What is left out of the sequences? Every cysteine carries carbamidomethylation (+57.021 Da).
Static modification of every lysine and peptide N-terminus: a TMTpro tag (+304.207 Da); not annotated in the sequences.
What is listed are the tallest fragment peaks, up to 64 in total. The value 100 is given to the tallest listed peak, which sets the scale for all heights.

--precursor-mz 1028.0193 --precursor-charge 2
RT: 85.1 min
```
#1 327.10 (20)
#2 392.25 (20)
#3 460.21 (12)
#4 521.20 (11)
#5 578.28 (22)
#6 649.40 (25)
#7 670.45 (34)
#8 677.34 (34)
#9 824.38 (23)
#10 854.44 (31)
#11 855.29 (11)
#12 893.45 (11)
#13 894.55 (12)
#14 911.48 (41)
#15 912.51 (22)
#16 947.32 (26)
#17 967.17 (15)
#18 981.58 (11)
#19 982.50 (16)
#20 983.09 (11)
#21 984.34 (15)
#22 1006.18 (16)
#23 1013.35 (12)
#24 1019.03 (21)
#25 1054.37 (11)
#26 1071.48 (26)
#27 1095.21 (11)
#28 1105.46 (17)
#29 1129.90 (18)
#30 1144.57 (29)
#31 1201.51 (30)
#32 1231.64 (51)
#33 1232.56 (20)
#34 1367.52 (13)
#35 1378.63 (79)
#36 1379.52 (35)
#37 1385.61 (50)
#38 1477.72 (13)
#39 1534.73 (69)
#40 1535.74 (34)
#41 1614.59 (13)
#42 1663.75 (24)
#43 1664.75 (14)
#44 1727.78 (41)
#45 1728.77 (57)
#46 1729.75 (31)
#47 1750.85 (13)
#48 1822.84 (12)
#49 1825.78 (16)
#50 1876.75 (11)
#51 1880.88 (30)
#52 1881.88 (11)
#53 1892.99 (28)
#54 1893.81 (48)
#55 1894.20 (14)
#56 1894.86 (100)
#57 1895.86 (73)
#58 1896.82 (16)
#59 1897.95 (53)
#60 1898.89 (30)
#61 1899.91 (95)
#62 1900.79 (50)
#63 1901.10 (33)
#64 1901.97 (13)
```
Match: SQ(deam)GVFCCGPSPLTAIR
Confidence in the match: 0.99
Theoretical neutral mass: 2054.0250 Da
Mass error: -0.5 ppm
Intensity explained: 49%
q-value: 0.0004
Neutral mass: 2054.024 Da
Order not shown by the fragments: P9-S10, P11-L12, T13-I15
Peaks accounted for:
b1: 392.25
y4: 460.21
b2: 521.20
b3: 578.28
a4: 649.40
y6: 670.45
b4: 677.34
b5: 824.38
y8: 854.44
y8 13C: 855.29
y9-H2O: 893.45
y9-NH3: 894.55
y9: 911.48
y9 13C: 912.51
b6: 984.34
prec-H2O 2+: 1019.03
y10: 1071.48
b7: 1144.57
b8: 1201.51
y11: 1231.64
y11 13C: 1232.56
b10-H2O: 1367.52
y12: 1378.63
y12 13C: 1379.52
b10: 1385.61
y13: 1477.72
y14: 1534.73
y14 13C: 1535.74
y15: 1663.75
y15 13C: 1664.75
b14-NH3: 1750.85
b15: 1880.88
b15 13C: 1881.88

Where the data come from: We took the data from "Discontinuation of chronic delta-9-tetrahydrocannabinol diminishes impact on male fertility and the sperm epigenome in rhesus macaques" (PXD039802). Organism: Macaca mulatta. Proteins were digested with trypsin. Analysis was carried out on Orbitrap Fusion. The fragment scans are low resolution (about ±0.5 m/z).